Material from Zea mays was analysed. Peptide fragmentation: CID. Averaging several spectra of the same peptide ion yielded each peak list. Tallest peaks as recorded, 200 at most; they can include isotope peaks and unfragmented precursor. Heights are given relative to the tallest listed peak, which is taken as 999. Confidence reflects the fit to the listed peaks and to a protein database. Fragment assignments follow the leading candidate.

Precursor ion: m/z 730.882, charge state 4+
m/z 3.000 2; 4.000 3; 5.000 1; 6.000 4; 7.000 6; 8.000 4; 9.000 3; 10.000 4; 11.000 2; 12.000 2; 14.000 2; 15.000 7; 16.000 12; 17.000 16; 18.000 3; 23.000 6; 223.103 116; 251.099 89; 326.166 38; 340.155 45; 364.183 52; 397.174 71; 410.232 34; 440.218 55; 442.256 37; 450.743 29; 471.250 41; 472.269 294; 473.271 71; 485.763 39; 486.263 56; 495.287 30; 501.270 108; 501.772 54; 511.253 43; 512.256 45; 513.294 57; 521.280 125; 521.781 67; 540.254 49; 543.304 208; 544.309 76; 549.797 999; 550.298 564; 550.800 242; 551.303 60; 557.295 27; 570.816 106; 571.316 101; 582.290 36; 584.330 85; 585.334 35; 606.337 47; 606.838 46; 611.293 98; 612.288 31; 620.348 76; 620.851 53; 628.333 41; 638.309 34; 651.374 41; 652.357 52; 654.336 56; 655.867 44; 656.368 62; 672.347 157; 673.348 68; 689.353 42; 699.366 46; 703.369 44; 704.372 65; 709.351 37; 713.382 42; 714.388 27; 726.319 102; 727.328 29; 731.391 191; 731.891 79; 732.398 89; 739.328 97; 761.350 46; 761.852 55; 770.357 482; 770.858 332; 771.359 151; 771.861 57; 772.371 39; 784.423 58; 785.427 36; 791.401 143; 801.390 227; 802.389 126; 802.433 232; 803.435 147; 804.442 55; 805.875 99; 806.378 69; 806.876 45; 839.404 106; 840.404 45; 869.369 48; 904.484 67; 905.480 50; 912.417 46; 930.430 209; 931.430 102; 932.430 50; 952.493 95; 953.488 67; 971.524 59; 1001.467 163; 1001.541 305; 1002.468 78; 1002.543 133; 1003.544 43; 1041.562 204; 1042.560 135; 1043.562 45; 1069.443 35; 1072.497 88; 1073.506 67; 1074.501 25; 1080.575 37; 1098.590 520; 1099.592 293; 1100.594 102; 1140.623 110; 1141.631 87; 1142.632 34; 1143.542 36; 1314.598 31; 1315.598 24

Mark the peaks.
- y4, 472.269
- y5 +A, 543.304
- y6 +E, 672.347
- y7 +E, 801.390
- y8 +E, 930.430
- y9 +A, 1001.467
- y10 +A, 1072.497
- y11 +A, 1143.542
- y14 +GGG, 1314.598
- y17²⁺ +PGA, 770.357
- y18²⁺ +A, 805.875
- b5, 442.256
- b6 +A, 513.294
- b7 +A, 584.330
- b9 +FA, 802.433
- b12 +PAA, 1041.562
- b13 +V, 1140.623
- y6-H2O, 654.336
- y8-H2O, 912.417
- y17-H2O²⁺, 761.350
- y17-NH3²⁺, 761.852
- b6-H2O, 495.287
- b8-H2O, 713.382
- b9-H2O, 784.423
- int(PVE), 326.166
- int(PGAGG), 340.155
- int(PGAGGG), 397.174
- y4 iso1, 473.271
- y5 iso1, 544.309
- b7 iso1, 585.334
- y6 iso1, 673.348
- b8-H2O iso1, 714.388
- y17²⁺ iso1, 770.858
- y17²⁺ iso2, 771.359
- y17²⁺ iso3, 771.861
- b9-H2O iso1, 785.427
- y7 iso1, 802.389
- b9 iso1, 803.435
- b9 iso2, 804.442
- y18²⁺ iso1, 806.378
- y18²⁺ iso2, 806.876
- y8 iso1, 931.430
- y8 iso2, 932.430
- y9 iso1, 1002.468
- b12 iso1, 1042.560
- b12 iso2, 1043.562
- y10 iso1, 1073.506
- y10 iso2, 1074.501
- b13 iso1, 1141.631
- b13 iso2, 1142.632
- y14 iso1, 1315.598

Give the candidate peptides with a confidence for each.
LGVTAAAFAPAAVVAAPGAGGGAAAEEEAPVEK - high

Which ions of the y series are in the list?
y4, y5, y6, y7, y8, y9, y10, y11, y14, y17 and y18.

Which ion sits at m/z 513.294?
Peak at m/z 513.294, assigned b6: the first 6 residues (LGVTAA), charge 1+.

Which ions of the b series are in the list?
b5, b6, b7, b9, b12 and b13.